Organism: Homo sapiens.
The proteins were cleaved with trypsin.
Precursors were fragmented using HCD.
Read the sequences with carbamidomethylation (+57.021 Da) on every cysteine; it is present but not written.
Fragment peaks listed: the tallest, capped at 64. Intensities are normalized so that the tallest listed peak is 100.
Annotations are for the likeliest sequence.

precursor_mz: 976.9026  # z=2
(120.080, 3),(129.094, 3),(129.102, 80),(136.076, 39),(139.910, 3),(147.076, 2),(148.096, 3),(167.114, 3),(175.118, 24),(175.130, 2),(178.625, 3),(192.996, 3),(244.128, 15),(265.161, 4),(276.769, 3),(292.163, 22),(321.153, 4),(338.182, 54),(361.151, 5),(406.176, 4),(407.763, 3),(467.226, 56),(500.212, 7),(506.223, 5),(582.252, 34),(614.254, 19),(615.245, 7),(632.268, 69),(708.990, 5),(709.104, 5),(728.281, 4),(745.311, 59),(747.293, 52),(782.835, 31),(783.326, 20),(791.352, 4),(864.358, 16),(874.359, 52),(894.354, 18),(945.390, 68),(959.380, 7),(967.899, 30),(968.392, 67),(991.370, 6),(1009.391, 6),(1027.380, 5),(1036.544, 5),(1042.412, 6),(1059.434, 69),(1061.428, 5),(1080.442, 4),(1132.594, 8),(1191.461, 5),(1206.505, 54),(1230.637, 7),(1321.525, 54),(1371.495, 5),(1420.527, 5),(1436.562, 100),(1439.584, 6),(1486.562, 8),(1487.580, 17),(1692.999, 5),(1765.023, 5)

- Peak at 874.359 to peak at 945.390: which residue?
  The observed gap, 71.031, agrees with the residue mass of alanine (A), 71.037.

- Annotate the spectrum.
  y11 at 1436.56; b5 at 632.27; y8 at 1059.43; y7 at 945.39; precursor-NH3 2+ at 968.39; y5 at 745.31; y3 at 467.23; y9 at 1206.51; y10 at 1321.53; y2 at 338.18; y6 at 874.36; b6 at 747.29; Imm-Y at 136.08; y4 at 582.25; y12 2+ at 782.84; precursor-H2O 2+ at 967.90; y1 at 175.12; internal YK at 292.16; b5-H2O at 614.25; b7 at 894.35; y13 2+ at 864.36; internal KD at 244.13; b12 at 1486.56; b4-NH3 at 500.21; b5-NH3 at 615.25; b8-NH3 at 991.37; y8-NH3 at 1042.41; internal KDDF at 506.22; b9-H2O at 1061.43; b10-NH3 at 1191.46; a3 at 361.15; y2-NH3 at 321.15; y5-NH3 at 728.28; Imm-F at 120.08

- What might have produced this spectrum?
  [Gln->pyro-Glu]-QNYKDDFNAEYDEYR [99%]